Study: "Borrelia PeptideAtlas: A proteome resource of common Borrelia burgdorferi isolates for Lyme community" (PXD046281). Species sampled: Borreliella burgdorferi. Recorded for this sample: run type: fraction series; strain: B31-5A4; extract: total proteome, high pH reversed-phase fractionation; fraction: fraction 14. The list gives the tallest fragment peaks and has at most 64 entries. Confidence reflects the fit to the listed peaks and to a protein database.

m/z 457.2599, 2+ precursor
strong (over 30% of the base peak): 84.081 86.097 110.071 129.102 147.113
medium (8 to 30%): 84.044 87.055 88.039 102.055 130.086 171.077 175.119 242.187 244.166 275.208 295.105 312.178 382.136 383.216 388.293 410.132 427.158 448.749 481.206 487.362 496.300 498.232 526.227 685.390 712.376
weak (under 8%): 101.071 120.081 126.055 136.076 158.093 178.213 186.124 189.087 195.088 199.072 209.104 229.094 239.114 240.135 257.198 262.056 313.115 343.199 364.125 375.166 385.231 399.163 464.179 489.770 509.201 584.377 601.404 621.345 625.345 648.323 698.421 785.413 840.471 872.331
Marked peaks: 147.113: y1, 275.208: y2, 388.293: y3, 487.362: y4, 601.404: y5, 199.072: b2, 313.115: b3, 427.158: b4, 526.227: b5, 129.102: y1-H2O, 130.086: y1-NH3, 257.198: y2-H2O, 584.377: y5-NH3, 698.421: y6-NH3, 295.105: b3-H2O, 410.132: b4-NH3, 509.201: b5-NH3, 84.044: a1, 171.077: a2, 399.163: a4, 498.232: a5, 448.749: precursor-NH3(2+), 84.081: imm(K-NH3), 86.097: imm(L/I), 87.055: imm(N), 102.055: imm(E)
Candidate sequences:
1) (-18.01)-ESNNVIKK - almost certain
PTMs: cyclisation to pyroglutamate on the N-terminus
Cleavages seen: 6 of 7
Precursor neutral mass: 912.505 Da
Residues the ladder does not order: E1-S2